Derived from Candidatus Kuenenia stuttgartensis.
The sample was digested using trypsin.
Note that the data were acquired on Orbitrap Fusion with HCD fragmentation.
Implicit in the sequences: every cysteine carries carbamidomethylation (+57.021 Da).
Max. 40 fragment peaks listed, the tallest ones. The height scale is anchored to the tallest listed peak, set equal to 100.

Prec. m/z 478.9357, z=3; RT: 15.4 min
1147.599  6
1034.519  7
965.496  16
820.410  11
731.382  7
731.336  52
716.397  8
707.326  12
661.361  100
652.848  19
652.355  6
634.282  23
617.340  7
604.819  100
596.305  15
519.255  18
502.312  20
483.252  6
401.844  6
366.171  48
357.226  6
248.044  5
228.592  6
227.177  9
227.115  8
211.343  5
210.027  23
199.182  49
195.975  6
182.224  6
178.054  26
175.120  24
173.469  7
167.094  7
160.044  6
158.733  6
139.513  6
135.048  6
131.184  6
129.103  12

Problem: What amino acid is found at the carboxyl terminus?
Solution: Arginine, R.

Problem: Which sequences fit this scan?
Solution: ILSRPHNDQAKR (prob. 99%)

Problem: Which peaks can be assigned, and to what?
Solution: {"y1": 175.120, "a2": 199.182, "b2": 227.177, "y3-NH3": 357.226, "y8++": 483.252, "y4": 502.312, "y10-NH3++": 596.305, "y10++": 604.819, "y5": 617.340, "y11-H2O++": 652.355, "y11-NH3++": 652.848, "y11++": 661.361, "y6": 731.382, "y8": 965.496}

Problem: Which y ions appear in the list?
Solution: y1, y4, y5, y6, y8, y10 and y11.

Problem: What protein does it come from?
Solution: Serine hydroxymethyltransferase (glyA, A0A2C9CE24, Kuenenia stuttgartiensis), residues 383 to 394.